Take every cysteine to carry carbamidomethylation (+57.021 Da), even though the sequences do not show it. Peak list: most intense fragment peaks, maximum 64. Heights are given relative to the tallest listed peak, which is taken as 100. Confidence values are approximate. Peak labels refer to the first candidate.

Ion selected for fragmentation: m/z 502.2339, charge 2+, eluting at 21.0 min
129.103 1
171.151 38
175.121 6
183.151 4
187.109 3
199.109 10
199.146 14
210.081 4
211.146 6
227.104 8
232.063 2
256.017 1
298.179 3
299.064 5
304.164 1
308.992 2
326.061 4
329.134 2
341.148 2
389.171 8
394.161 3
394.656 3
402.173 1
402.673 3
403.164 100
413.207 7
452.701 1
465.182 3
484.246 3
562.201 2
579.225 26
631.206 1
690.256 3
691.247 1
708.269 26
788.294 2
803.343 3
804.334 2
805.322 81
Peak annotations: 175.121 -> y1, 304.164 -> y2, 579.225 -> y4, 708.269 -> y5, 805.322 -> y6, 403.164 -> y6²⁺, 452.701 -> y7²⁺, 199.146 -> b2, 562.201 -> y4-NH3, 690.256 -> y5-H2O, 691.247 -> y5-NH3, 788.294 -> y6-NH3, 394.161 -> y6-H2O²⁺, 171.151 -> a2, 199.109 -> int(PE-CO), 227.104 -> int(PE), 631.206 -> int(PEN(deam)CE)
Call: VVPEN(deam)CER (prob. 0.99)
Mods: deamidation on N5
Mass error: +9.2 ppm
Backbone bonds with an ion: 6 of 7
Protein match: Peptidyl-prolyl cis-trans isomerase FKBP9 (FKBP9, O95302)
Protein positions: 266-273
Organism: Homo sapiens
Precursor neutral mass: 1002.453 Da
Order taken from the database: N5-C6

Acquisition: Biological source: Homo sapiens. Cleavage enzyme: trypsin. The data were collected using HCD fragmentation.